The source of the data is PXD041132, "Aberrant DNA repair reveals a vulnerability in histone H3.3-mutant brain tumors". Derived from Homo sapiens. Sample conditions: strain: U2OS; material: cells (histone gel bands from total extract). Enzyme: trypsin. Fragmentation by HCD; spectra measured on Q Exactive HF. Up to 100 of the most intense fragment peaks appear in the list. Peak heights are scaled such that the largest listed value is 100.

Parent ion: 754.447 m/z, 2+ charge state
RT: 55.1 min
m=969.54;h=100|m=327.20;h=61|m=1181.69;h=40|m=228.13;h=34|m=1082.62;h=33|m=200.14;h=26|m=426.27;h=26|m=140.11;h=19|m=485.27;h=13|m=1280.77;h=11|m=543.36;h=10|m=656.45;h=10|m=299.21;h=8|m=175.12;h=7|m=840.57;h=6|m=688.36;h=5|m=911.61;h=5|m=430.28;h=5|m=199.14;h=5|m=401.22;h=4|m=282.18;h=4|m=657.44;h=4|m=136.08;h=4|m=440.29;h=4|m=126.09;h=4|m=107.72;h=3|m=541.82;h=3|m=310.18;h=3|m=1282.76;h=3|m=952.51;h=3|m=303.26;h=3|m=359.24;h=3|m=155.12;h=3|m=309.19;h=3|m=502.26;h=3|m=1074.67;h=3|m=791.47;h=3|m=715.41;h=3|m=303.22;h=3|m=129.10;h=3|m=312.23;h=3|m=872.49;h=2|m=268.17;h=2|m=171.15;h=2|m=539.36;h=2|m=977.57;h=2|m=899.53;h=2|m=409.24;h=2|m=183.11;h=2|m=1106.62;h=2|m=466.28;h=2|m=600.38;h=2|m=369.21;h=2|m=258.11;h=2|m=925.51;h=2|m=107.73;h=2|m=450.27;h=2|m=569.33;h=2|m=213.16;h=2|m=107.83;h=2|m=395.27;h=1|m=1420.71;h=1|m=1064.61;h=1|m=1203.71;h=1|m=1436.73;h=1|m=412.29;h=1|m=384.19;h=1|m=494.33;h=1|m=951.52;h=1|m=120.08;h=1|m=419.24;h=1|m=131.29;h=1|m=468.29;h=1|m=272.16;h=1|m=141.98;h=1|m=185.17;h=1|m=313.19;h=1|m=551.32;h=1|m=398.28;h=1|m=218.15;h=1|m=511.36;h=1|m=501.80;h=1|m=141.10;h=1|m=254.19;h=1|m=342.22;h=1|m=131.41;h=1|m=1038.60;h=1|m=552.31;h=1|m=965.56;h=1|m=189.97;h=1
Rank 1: NLVVIPK[+56.0262]SVTPER
ID confidence: good
Not ruled out: none
Molecular formula: C68H118N18O20
Calculated monoisotopic mass: 1506.8770 Da
Matched intensity: 74%
Backbone bonds with an ion: 9 of 12
Protein: Aldo-keto reductase family 1 member B1 (AKR1B1, P15121)
Protein positions: 257-269
Organism: Homo sapiens
Measured neutral mass: 1506.879 Da
Residues the ladder does not order: N1-L2, S8-V9, P11-E12
Marked peaks:
ion	m/z
y8	969.54
b3	327.20
y10	1181.69
b2	228.13
y9	1082.62
a2	200.14
b4	426.27
y8^2	485.27
y11	1280.77
a3	299.21
y1	175.12
y6	688.36
int VV	199.14
y3	401.22
int PK[+56.0262]	282.18
y9^2	541.82
b3-17	310.18
y8-17	952.51
b3-18	309.19
y4	502.26
int LVV	312.23
y7	872.49
int VV-28	171.15
b5	539.36
b4-17	409.24
int PK[+56.0262]S	369.21
int PK[+56.0262]SVT	569.33
int LV	213.16
int IPK[+56.0262]	395.27
y9-18	1064.61
y3-17	384.19
int VIPK[+56.0262]	494.33
int PK[+56.0262]SV	468.29
int K[+56.0262]S	272.16
int LV-28	185.17
a4	398.28
a5	511.36
int PK[+56.0262]-28	254.19